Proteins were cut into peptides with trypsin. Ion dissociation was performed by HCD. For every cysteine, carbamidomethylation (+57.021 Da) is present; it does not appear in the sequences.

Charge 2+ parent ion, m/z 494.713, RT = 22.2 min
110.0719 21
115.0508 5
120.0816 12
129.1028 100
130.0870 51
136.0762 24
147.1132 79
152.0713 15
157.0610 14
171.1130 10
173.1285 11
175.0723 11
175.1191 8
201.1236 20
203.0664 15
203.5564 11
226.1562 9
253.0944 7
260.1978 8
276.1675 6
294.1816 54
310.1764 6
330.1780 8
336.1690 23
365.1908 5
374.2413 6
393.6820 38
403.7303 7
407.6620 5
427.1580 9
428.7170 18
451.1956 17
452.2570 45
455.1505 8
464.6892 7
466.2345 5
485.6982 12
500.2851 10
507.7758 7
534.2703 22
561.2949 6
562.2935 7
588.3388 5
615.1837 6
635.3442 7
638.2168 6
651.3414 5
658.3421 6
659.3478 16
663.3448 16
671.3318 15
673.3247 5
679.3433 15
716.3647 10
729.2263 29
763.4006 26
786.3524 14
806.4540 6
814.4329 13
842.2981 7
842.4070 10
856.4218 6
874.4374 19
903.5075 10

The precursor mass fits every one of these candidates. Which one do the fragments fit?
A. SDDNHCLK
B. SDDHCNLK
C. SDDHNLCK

Answer B: SDDHCNLK.

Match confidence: 99%
Interpreted peaks: 147.1132 is y1; 260.1978 is y2; 374.2413 is y3; 534.2703 is y4; 671.3318 is y5; 336.1690 is y5²⁺; 786.3524 is y6; 393.6820 is y6²⁺; 451.1956 is y7²⁺; 203.0664 is b2; 455.1505 is b4; 615.1837 is b5; 729.2263 is b6; 129.1028 is y1-H2O; 130.0870 is y1-NH3; 175.0723 is a2; 427.1580 is a4; 110.0719 is imm(H)